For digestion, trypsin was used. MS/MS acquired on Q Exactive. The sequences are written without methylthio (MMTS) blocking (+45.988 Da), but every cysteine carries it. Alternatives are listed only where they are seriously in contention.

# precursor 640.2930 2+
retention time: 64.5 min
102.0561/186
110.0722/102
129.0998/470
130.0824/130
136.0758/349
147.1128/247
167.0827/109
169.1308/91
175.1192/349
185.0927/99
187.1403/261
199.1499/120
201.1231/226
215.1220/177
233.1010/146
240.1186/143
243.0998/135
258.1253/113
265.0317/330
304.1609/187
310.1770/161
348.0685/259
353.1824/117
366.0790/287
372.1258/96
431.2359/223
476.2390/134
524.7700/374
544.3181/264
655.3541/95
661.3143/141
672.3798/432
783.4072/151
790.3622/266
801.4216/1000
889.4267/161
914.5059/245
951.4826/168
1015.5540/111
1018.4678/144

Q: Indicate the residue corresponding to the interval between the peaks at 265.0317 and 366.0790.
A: The gap amounts to 101.0473; the matching residue is threonine (T) at residue mass 101.0477.

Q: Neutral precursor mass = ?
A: Neutral mass = 2 × (m/z − 1.00728) = 1278.571 Da.

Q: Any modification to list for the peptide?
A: No reportable modification.

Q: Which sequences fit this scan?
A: CDTIEQLQQR 99%

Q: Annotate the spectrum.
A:
- Imm-E, 102.06
- y1, 175.12
- b2, 265.03
- b3-H2O, 348.07
- b3, 366.08
- y3, 431.24
- y4, 544.32
- y5-NH3, 655.35
- y5, 672.38
- y6-H2O, 783.41
- y6, 801.42
- y7, 914.51
- y8, 1015.55

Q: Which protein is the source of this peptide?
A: Integrin beta (ITGB2, A0A8V0YJ29), residues 93 to 102 (not unique: other genes encoding it, 1).